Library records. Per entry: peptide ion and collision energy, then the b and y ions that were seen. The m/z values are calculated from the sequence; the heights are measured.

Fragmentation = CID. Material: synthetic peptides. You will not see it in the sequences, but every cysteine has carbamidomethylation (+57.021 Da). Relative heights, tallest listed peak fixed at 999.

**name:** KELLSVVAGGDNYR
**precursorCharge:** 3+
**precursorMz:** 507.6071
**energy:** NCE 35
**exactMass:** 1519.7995
175.119 ... 9 (y1) / 186.118 ... 6 (b3++) / 226.616 ... 5 (y3++)
258.145 ... 6 (b2) / 284.130 ... 10 (y4++) / 286.176 ... 10 (b5++)
312.640 ... 39 (y5++) / 335.710 ... 16 (b6++) / 338.182 ... 42 (y2)
341.151 ... 198 (y6++) / 371.229 ... 67 (b3) / 376.670 ... 422 (y7++)
385.245 ... 469 (b7++) / 420.763 ... 999 (b8++) / 426.204 ... 148 (y8++)
449.274 ... 383 (b9++) / 452.225 ... 46 (y3) / 475.738 ... 17 (y9++)
477.785 ... 87 (b10++) / 484.313 ... 71 (b4) / 519.254 ... 6 (y10++)
535.298 ... 30 (b11++) / 567.252 ... 121 (y4) / 571.345 ... 24 (b5)
575.796 ... 1 (y11++) / 592.320 ... 27 (b12++) / 624.274 ... 380 (y5)
632.338 ... 10 (y12++) / 670.413 ... 263 (b6) / 673.851 ... 15 (b13++)
681.295 ... 963 (y6) / 752.332 ... 278 (y7) / 769.482 ... 376 (b7)
840.519 ... 103 (b8) / 851.401 ... 17 (y8) / 897.540 ... 32 (b9)
954.562 ... 1 (b10)
//

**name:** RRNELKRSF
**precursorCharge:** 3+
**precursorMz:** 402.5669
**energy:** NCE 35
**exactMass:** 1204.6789
157.108 ... 78 (b2++) / 166.086 ... 147 (y1) / 214.130 ... 299 (b3++)
253.118 ... 177 (y2) / 269.161 ... 47 (y4++) / 278.651 ... 999 (b4++)
313.210 ... 252 (b2) / 325.703 ... 454 (y5++) / 335.193 ... 134 (b5++)
409.219 ... 107 (y3) / 427.252 ... 66 (b3) / 447.246 ... 120 (y7++)
477.291 ... 114 (b7++) / 520.807 ... 56 (b8++) / 525.296 ... 111 (y8++)
537.314 ... 264 (y4) / 556.295 ... 12 (b4) / 650.398 ... 496 (y5)
669.379 ... 3 (b5) / 779.441 ... 87 (y6) / 797.474 ... 9 (b6)
893.484 ... 13 (y7)
//

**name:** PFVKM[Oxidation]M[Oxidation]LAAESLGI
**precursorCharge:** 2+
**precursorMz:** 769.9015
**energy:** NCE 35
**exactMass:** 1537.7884
245.128 ... 97 (b2) / 302.207 ... 61 (y3) / 344.197 ... 157 (b3)
389.239 ... 110 (y4) / 440.227 ... 45 (b7++) / 472.292 ... 146 (b4)
475.746 ... 56 (b8++) / 511.264 ... 121 (b9++) / 518.282 ... 131 (y5)
575.785 ... 256 (b10++) / 589.319 ... 187 (y6) / 598.307 ... 25 (y11++)
619.301 ... 458 (b11++) / 619.327 ... 458 (b5) / 647.841 ... 134 (y12++)
660.356 ... 143 (y7) / 675.843 ... 999 (b12++) / 704.354 ... 507 (b13++)
721.375 ... 33 (y13++) / 773.440 ... 11 (y8) / 879.447 ... 402 (b7)
920.476 ... 28 (y9) / 950.484 ... 556 (b8) / 1021.521 ... 452 (b9)
1067.511 ... 54 (y10) / 1150.563 ... 548 (b10) / 1195.606 ... 143 (y11)
1237.596 ... 123 (b11) / 1294.675 ... 96 (y12) / 1350.680 ... 15 (b12)
1407.701 ... 7 (b13) / 1441.743 ... 5 (y13)
//

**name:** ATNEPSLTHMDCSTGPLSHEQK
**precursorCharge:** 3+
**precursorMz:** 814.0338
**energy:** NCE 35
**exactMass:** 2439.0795
271.140 ... 11 (y4++) / 275.171 ... 23 (y2) / 287.135 ... 20 (b3)
371.198 ... 22 (y6++) / 404.214 ... 11 (y3) / 416.178 ... 131 (b4)
419.725 ... 25 (y7++) / 448.235 ... 30 (y8++) / 476.230 ... 5 (b9++)
498.759 ... 99 (y9++) / 513.230 ... 24 (b5) / 541.273 ... 34 (y4)
542.275 ... 39 (y10++) / 599.264 ... 18 (b11++) / 600.262 ... 13 (b6)
622.290 ... 155 (y11++) / 628.305 ... 51 (y5) / 679.804 ... 25 (y12++)
713.346 ... 114 (b7) / 722.795 ... 10 (b13++) / 741.389 ... 27 (y6)
773.319 ... 41 (b14++) / 801.830 ... 23 (b15++) / 813.854 ... 2 (y14++)
814.394 ... 2 (b8) / 838.442 ... 106 (y7) / 895.463 ... 104 (y8)
906.898 ... 15 (b17++) / 920.919 ... 33 (y16++) / 951.453 ... 16 (b9)
964.435 ... 276 (y17++) / 996.511 ... 61 (y9) / 1018.944 ... 5 (b19++)
1077.483 ... 999 (y19++) / 1082.494 ... 25 (b10) / 1083.543 ... 136 (y10)
1197.521 ... 56 (b11) / 1243.574 ... 42 (y11) / 1357.551 ... 9 (b12)
1358.600 ... 16 (y12) / 1602.652 ... 3 (b15) / 1727.748 ... 1 (y15)
1840.832 ... 1 (y16)
//

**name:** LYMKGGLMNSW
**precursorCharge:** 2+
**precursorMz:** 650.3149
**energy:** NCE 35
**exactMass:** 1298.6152
205.097 ... 127 (y1) / 277.155 ... 23 (b2) / 292.129 ... 92 (y2)
297.159 ... 24 (b5++) / 382.212 ... 58 (b7++) / 406.172 ... 58 (y3)
408.195 ... 44 (b3) / 512.241 ... 169 (y9++) / 536.290 ... 76 (b4)
537.213 ... 544 (y4) / 548.270 ... 999 (b10++) / 593.312 ... 183 (b5)
650.297 ... 10 (y5) / 650.333 ... 10 (b6) / 707.318 ... 22 (y6)
892.435 ... 39 (y8) / 894.458 ... 69 (b8) / 1008.501 ... 82 (b9)
1023.475 ... 33 (y9) / 1095.533 ... 195 (b10) / 1186.538 ... 11 (y10)
//

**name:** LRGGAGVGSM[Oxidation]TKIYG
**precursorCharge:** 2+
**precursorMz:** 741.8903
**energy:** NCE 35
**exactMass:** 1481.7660
239.103 ... 8 (y2) / 270.192 ... 24 (b2) / 327.214 ... 13 (b3)
352.187 ... 10 (y3) / 378.212 ... 2 (b9++) / 384.235 ... 16 (b4)
408.202 ... 3 (y7++) / 455.272 ... 44 (b5) / 480.282 ... 33 (y4)
486.247 ... 16 (y9++) / 502.253 ... 50 (b11++) / 512.294 ... 49 (b6)
550.276 ... 6 (y11++) / 566.301 ... 195 (b12++) / 581.329 ... 16 (y5)
607.298 ... 9 (y13++) / 611.362 ... 142 (b7) / 622.843 ... 999 (b13++)
668.384 ... 102 (b8) / 685.348 ... 25 (y14++) / 704.374 ... 451 (b14++)
728.365 ... 12 (y6) / 755.416 ... 31 (b9) / 815.397 ... 10 (y7)
872.418 ... 24 (y8) / 902.451 ... 56 (b10) / 971.487 ... 9 (y9)
1003.499 ... 91 (b11) / 1028.508 ... 10 (y10) / 1099.545 ... 3 (y11)
1131.594 ... 72 (b12) / 1213.588 ... 19 (y13) / 1244.678 ... 6 (b13)
//